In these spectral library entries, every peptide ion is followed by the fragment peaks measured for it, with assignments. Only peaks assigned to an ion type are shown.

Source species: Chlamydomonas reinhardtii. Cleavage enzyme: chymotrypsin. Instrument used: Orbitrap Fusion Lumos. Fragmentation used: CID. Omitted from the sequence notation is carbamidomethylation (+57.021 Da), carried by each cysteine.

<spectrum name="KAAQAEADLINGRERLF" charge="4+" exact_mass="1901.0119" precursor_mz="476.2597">
<mz_values>166.086 291.647 300.161 335.679 393.191 399.237 411.563 435.241 446.244 449.734 453.245 470.273 501.935 502.785 559.327 599.312 616.840 643.357 652.359 707.874 716.882</mz_values>
<intensity_values>9 7 40 22 14 12 15 21 15 34 6 22 7 74 23 31 79 12 100 7 10</intensity_values>
<ion>"y1" "b6-NH3++" "b6++" "b7++" "b8++" "b4" "y10+++" "y11+++" "y7++" "b9++" "b5-NH3" "b5" "y13+++" "y8++" "y9++" "b6" "y10++" "y11-H2O++" "y11++" "y12-H2O++" "y12++"</ion>
</spectrum>
Confidence in the match: 99%

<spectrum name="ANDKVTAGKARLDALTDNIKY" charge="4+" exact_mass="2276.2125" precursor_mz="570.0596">
<mz_values>182.081 310.176 447.580 508.956 537.302 542.636 565.559 565.807 566.055 580.978 618.994 619.327 652.331 656.687 670.869 696.876 698.050 706.386 706.887 752.413 752.916 753.370 762.928 870.967 871.465 919.482 927.987 937.496 984.529</mz_values>
<intensity_values>9 17 53 18 20 9 20 31 23 39 54 79 9 52 10 11 27 10 10 10 14 21 22 11 13 9 100 14 29</intensity_values>
<ion>"y1" "y2" "b13+++" "b15+++" "y4" "b16+++" "p-H2O++++" "p-NH3++++" "p-NH3++++ 13C" "b17+++" "b18+++" "b18+++ 13C" "y5" "b19+++" "b13++" "y12++" "y19+++" "b14++" "b14++ 13C" "y13-NH3++" "y13-NH3++ 13C" "y6" "b15++" "b17++" "b17++ 13C" "y8-H2O" "b18++" "y8" "b19++"</ion>
</spectrum>
Confidence in the match: 99%